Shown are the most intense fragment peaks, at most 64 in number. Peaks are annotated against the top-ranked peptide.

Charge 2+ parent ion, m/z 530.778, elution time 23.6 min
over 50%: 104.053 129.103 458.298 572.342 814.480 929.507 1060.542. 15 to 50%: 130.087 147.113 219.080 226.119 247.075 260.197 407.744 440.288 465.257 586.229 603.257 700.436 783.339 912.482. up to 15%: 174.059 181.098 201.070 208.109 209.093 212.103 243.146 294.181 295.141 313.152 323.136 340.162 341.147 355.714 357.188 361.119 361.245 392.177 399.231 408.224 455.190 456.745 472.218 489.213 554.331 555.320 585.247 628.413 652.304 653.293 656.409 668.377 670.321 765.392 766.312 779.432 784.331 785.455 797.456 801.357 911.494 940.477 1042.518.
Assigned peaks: 147.113 -> y1, 260.197 -> y2, 361.245 -> y3, 458.298 -> y4, 572.342 -> y5, 700.436 -> y6, 814.480 -> y7, 407.744 -> y7²⁺, 929.507 -> y8, 465.257 -> y8²⁺, 247.075 -> b2, 361.119 -> b3, 489.213 -> b4, 603.257 -> b5, 801.357 -> b7, 129.103 -> y1-H2O, 130.087 -> y1-NH3, 440.288 -> y4-H2O, 554.331 -> y5-H2O, 555.320 -> y5-NH3, 797.456 -> y7-NH3, 399.231 -> y7-NH3²⁺, 911.494 -> y8-H2O, 912.482 -> y8-NH3, 456.745 -> y8-NH3²⁺, 585.247 -> b5-H2O, 586.229 -> b5-NH3, 784.331 -> b7-NH3, 392.177 -> b7-H2O²⁺, 219.080 -> a2, 1060.542 -> prec, 212.103 -> NP internal, 243.146 -> NK internal, 295.141 -> NPT-H2O internal, 313.152 -> NPT internal, 357.188 -> NKN internal, 472.218 -> DNKN internal, 104.053 -> immonium M
Candidate: MDNKNPTIK, 99%
Elemental formula: C44H77N13O15S
Theoretical neutral mass: 1059.5383 Da
Cleavages seen: 8 of 8
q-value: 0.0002
Protein's organism: Homo sapiens
Stretches of unproven order: none

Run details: Sample origin: Homo sapiens. Take into account that no protease digestion was applied to these peptides. Analysis was carried out on Orbitrap Fusion.